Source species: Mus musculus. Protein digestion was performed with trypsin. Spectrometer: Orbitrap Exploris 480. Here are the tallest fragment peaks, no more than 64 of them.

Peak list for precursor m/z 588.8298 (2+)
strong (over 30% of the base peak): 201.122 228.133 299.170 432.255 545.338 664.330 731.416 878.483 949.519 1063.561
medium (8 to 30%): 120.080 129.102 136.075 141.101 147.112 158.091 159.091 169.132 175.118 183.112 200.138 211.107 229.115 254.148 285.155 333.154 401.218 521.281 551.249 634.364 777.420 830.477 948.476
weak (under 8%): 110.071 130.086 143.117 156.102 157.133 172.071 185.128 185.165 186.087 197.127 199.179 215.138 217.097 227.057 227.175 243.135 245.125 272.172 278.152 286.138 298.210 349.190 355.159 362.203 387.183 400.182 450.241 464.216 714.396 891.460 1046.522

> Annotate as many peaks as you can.
175.118: y1 +R, 432.255: y4 +GLS, 545.338: y5 +I, 731.416: y6 +W, 878.483: y7 +F, 949.519: y8 +A, 1063.561: y9 +N, 228.133: b2 +IN, 299.170: b3 +A, 158.091: y1-NH3, 245.125: y2-NH3, 714.396: y6-NH3, 211.107: b2-NH3, 200.138: a2, 183.112: internal-LS-H2O, 186.087: internal-NA, 201.122: internal-LS, 333.154: internal-NAF, 120.080: imm. F, 159.091: imm. W

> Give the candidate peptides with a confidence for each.
INAFWIGLSR
Confidence: 0.99
Probable second peptide in the scan: DIGNIISDAMK (2+, m/z 588.80): 147.112: y1, 229.115: b2, 278.152: y2, 286.138: b3, 349.190: y3, 400.182: b4, 464.216: y4, 551.249: y5, 664.330: y6, 891.460: y8, 948.476: y9